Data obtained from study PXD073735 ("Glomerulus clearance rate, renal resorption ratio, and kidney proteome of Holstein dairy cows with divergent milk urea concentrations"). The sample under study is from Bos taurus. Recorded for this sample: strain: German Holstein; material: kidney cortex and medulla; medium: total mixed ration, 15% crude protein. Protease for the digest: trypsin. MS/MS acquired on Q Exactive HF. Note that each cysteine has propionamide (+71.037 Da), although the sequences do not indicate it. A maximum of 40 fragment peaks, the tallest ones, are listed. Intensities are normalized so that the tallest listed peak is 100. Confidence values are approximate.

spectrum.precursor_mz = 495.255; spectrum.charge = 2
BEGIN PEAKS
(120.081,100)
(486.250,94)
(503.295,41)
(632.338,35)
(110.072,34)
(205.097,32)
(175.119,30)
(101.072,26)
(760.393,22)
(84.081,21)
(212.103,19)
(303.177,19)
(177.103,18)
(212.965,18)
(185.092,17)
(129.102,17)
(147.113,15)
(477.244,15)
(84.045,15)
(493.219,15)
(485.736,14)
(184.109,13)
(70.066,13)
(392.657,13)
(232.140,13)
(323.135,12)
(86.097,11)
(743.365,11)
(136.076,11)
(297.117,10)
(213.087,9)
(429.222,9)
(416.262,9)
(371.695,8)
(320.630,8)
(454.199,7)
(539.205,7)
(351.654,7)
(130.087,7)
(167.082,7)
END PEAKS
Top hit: QTQESIQR
P(correct): 0.99
Molecular formula: C39H68N14O16 | Calculated monoisotopic mass: 988.4938 Da | Backbone bonds with an ion: 6 of 7 | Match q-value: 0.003 | Neutral mass: 988.495 Da | Stretches of unproven order: Q1-T2
Marked peaks: {"y1": 175.119, "y2": 303.177, "y3": 416.262, "y4": 503.295, "y5": 632.338, "y6": 760.393, "y6-17": 743.365, "y6-18^2": 371.695, "b2-18": 212.103, "b2-17": 213.087, "a1": 101.072, "parent-18^2": 486.250, "Imm-E-18": 84.045, "Imm-L/I": 86.097}